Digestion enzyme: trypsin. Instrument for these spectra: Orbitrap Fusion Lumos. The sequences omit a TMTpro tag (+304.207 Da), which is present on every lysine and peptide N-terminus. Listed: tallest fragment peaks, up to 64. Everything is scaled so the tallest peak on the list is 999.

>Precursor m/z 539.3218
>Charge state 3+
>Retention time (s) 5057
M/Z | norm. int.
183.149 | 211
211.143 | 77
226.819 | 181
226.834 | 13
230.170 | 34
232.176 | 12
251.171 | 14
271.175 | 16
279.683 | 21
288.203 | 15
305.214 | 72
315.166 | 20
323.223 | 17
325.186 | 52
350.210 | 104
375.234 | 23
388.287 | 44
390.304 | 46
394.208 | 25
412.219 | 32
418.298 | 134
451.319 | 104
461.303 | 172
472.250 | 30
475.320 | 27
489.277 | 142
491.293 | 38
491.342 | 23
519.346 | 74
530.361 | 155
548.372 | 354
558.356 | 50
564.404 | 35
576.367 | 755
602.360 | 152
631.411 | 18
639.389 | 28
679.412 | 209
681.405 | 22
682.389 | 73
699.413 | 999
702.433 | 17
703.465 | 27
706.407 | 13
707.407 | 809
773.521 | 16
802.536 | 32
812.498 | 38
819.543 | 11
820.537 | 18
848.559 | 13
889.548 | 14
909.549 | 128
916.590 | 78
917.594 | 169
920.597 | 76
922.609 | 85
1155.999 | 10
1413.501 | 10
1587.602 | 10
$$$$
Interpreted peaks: 699.41 (y6) | 707.41 (b4) | 576.37 (b3) | 548.37 (a3) | 183.15 (PI-CO internal) | 679.41 (a4) | 602.36 (y5) | 489.28 (y4) | 418.30 (b1) | 909.55 (y8) | 350.21 (y6++) | 211.14 (PI internal) | 519.35 (b2) | 682.39 (y6-NH3) | 305.21 (intact tag) | 325.19 (PLN internal) | 558.36 (b3-H2O) | 390.30 (a1) | 812.50 (y7) | 412.22 (PLNS internal) | 472.25 (y4-NH3) | 375.23 (y3) | 681.41 (y6-H2O) | 315.17 (LNS internal) | 271.18 (y2-NH3) | 288.20 (y2)
Candidates:
#1 LTGMPIPLNSLR [99%]
Modifications: only the fixed ones; Chemical formula: C66[13C]7H127N17[15N]2O19S; Calculated monoisotopic mass: 1614.9452 Da; Backbone bonds with an ion: 10 of 11; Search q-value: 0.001